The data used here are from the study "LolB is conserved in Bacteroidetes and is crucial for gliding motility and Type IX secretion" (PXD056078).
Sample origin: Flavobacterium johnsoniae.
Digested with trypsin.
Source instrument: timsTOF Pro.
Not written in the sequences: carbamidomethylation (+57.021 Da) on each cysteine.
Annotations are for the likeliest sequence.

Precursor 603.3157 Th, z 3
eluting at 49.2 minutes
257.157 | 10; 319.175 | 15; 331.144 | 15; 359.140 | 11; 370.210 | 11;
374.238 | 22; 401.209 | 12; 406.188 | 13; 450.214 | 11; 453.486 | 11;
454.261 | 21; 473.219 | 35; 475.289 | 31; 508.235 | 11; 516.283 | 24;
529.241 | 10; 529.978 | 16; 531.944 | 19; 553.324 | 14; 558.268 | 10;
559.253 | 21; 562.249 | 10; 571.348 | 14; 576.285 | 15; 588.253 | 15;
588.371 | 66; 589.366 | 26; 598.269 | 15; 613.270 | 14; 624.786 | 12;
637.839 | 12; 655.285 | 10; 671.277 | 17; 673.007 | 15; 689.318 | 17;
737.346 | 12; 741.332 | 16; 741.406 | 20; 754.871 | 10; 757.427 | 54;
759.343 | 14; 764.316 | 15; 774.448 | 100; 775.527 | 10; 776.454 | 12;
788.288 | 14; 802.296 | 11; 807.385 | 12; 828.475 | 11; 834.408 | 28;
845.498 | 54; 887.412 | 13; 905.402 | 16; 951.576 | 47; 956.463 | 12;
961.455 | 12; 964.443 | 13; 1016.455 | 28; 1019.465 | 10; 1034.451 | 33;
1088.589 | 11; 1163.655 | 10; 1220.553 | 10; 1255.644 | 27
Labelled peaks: 374.24 [y3]; 475.29 [y4]; 516.28 [y8^2]; 558.27 [b6-18]; 559.25 [b6-17]; 571.35 [y5-17]; 576.29 [b6]; 588.37 [y5]; 757.43 [y6-17]; 759.34 [b9-18]; 774.45 [y6]; 828.48 [y7-17]; 845.50 [y7]; 1016.46 [b11-18]; 1034.45 [b11]; 1088.59 [y9]; 1220.55 [b12]
Possible identities:
- AGATQFGSGWAWLTVQK: 90%
Chemical formula: C84H122N22O23 | Error: +11.0 ppm | Share of listed intensity explained: 42% | Neutral mass: 1806.925 Da | Order not shown by the fragments: A1-F6, G7-S8, V15-K17